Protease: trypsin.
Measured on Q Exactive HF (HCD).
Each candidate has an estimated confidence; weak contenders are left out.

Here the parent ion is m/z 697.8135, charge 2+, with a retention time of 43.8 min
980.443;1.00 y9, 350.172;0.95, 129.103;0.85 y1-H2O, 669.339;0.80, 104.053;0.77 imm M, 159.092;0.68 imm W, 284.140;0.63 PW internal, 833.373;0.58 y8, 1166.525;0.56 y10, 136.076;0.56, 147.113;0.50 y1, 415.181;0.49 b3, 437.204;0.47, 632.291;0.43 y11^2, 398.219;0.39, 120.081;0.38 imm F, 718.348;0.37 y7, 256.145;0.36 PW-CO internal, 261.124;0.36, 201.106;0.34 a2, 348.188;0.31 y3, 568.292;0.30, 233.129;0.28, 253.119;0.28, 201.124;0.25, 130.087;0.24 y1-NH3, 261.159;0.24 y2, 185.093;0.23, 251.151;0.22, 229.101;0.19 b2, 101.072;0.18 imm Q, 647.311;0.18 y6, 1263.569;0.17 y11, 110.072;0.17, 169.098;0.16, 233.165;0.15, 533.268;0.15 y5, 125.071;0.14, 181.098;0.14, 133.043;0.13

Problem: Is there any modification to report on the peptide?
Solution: No modifications to list.

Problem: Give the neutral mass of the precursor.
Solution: 1393.612 Da, found by subtracting 1.00728 from the m/z and multiplying the difference by 2.

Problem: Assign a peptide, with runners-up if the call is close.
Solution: {"MPWFDANGQSNK": "high"}

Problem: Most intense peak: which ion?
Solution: m/z 980.443, ion y9, the last 9 residues (FDANGQSNK), charge 1+.